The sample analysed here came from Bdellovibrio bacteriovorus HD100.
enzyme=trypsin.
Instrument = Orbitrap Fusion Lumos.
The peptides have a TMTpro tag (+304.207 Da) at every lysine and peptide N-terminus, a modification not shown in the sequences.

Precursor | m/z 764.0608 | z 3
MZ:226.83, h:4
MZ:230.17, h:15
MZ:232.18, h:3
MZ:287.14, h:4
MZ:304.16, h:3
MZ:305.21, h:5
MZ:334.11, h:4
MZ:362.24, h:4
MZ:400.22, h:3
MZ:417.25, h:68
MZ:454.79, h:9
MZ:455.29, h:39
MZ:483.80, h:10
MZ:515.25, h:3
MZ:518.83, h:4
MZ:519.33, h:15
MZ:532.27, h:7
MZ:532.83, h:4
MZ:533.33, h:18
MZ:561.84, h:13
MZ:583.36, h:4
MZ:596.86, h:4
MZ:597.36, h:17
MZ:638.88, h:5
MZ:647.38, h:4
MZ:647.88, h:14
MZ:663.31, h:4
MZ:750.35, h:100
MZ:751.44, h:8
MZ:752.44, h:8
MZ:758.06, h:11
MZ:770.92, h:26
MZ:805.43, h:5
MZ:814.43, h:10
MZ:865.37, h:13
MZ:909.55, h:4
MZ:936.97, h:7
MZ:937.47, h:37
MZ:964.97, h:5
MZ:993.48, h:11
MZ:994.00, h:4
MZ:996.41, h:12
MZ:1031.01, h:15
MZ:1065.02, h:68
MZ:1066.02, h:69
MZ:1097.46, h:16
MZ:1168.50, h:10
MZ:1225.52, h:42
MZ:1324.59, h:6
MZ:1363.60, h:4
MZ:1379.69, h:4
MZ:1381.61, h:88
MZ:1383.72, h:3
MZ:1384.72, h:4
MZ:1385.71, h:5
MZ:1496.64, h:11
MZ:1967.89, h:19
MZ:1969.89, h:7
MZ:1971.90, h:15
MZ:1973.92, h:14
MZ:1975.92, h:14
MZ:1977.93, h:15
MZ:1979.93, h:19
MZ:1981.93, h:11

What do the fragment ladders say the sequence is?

Precursor m/z 764.0608 at 3+ works out to 2289.161 Da neutral mass.

y ladder, starting at 19.018 for water plus a proton, read from the C-terminus:
y2 304.16: +285.14 = a gap, perhaps E + R, or V + W
y3 417.25: +113.09 = L/I
y4 532.27: +115.02 = D
y5 663.31: +131.04 = M
y6 750.35: +87.04 = S
y7 865.37: +115.02 = D
y8 996.41: +131.04 = M
y9 1097.46: +101.05 = T
y10 1168.50: +71.04 = A
y11 1225.52: +57.02 = G
y12 1324.59: +99.07 = V
y13 1381.61: +57.02 = G
y14 1496.64: +115.03 = D
Last y ion to MH+: 793.53 = a gap, perhaps G + K(+304.21), after taking off the terminal +304.21

Result: [793.53]DGVGATMDSMDL[285.14], incomplete where a mass is shown. L stands for leucine or isoleucine, which have the same mass.

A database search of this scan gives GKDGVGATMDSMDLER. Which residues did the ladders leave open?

(tmtpro)-GK(tmtpro) weighs 793.531, for the gap of 793.53.
ER weighs 285.144, for the gap of 285.14.
Total: 2289.159 Da calculated, 2289.161 Da from the precursor.

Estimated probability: 0.99
Fragment annotation: y2 (304.16), y3 (417.25), y4 (532.27), y5 (663.31), y6 (750.35), y7 (865.37), y8 (996.41), y9 (1097.46), y10 (1168.50), y11 (1225.52), y12 (1324.59), y13 (1381.61), y14 (1496.64), y15++ (964.97), b1 (362.24), b3++ (455.29), b4++ (483.80), b5++ (533.33), b6++ (561.84), b7++ (597.36), b8++ (647.88), b10++ (770.92), b11++ (814.43), b13++ (937.47), y2-NH3 (287.14), y3-NH3 (400.22), y4-NH3 (515.25), y13-H2O (1363.60), b8-H2O++ (638.88), b11-H2O++ (805.43), precursor-H2O+++ (758.06), internal MDS (334.11), tag ion (305.21)